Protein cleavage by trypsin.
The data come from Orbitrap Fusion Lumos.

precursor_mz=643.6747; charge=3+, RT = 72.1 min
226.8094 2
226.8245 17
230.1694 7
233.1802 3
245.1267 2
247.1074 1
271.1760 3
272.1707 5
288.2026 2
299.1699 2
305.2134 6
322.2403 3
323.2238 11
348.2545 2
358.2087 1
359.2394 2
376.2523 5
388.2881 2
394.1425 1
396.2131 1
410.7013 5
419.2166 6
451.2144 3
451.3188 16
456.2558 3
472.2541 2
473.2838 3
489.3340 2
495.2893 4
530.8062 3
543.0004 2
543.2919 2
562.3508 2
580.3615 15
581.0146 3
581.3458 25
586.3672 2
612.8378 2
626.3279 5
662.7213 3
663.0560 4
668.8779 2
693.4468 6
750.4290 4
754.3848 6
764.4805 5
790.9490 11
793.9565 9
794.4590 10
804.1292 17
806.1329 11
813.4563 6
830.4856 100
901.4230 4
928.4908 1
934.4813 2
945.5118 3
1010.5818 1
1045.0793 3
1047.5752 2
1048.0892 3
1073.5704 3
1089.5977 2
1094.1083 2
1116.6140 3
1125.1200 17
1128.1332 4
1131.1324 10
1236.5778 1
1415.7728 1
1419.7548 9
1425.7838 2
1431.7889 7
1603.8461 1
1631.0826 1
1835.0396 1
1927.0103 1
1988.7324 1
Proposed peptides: {"(+304.21)-W(+3.99)MQM(+15.99)YTALEK(+304.21)": 0.40}
Peak identities: y1 at 451.3188 | y2 at 580.3615 | y3 at 693.4468 | tag ion at 305.2134 | b3 at 754.3848 | y4 at 764.4805 | b2 at 626.3279 | b1 at 495.2893 | b4 at 901.4230 | y2-H2O at 562.3508 | b7 at 1236.5778 | y6-H2O at 1010.5818